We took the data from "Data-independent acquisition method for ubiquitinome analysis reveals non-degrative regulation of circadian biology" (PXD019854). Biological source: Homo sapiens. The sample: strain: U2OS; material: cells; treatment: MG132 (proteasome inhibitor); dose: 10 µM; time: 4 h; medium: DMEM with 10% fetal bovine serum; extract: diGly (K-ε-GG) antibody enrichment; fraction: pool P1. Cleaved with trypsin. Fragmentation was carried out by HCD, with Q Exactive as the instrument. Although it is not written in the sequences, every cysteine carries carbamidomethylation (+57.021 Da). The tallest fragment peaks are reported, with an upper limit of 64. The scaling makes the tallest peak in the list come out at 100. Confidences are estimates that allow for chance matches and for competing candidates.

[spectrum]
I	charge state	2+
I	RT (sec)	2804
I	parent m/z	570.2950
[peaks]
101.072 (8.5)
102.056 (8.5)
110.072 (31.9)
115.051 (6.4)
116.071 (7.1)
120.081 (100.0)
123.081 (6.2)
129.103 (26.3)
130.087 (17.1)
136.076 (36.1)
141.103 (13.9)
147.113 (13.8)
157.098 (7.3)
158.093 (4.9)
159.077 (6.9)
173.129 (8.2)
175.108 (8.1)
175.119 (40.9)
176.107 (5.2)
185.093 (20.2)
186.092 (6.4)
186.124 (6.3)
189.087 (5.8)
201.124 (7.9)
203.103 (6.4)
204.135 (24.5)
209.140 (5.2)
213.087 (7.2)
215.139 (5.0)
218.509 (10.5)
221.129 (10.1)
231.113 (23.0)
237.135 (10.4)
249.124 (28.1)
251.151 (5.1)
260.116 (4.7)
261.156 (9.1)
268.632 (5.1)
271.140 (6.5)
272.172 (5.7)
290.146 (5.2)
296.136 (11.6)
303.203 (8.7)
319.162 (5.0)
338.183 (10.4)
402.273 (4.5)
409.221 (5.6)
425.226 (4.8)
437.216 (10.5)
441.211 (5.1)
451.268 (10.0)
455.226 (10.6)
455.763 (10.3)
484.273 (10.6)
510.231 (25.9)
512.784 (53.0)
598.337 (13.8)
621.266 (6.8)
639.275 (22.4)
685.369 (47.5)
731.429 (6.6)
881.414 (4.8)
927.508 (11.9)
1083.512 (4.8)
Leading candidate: DPK[GG]SFLYR
Estimated confidence: almost certain, 99%
Modified residues: a diglycine remnant of ubiquitin on K3; Chemical formula: C52H78N14O15; Theoretical neutral mass: 1138.5771 Da; Mass error: -1.5 ppm; Share of listed intensity explained: 43%; Bond coverage: 7 of 7; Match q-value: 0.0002; From protein: BTB/POZ domain-containing protein KCTD5 (KCTD5, Q9NXV2); Residues: 65-72; Organism: Homo sapiens; Residues the ladder does not order: none
Ions assigned:
* 120.08 = imm F
* 136.08 = imm Y
* 158.09 = y1-NH3
* 175.12 = y1
* 185.09 = a2
* 213.09 = b2
* 338.18 = y2
* 437.22 = b3-H2O
* 451.27 = y3
* 455.23 = b3
* 512.78 = y7++
* 598.34 = y4
* 685.37 = y5
* 927.51 = y6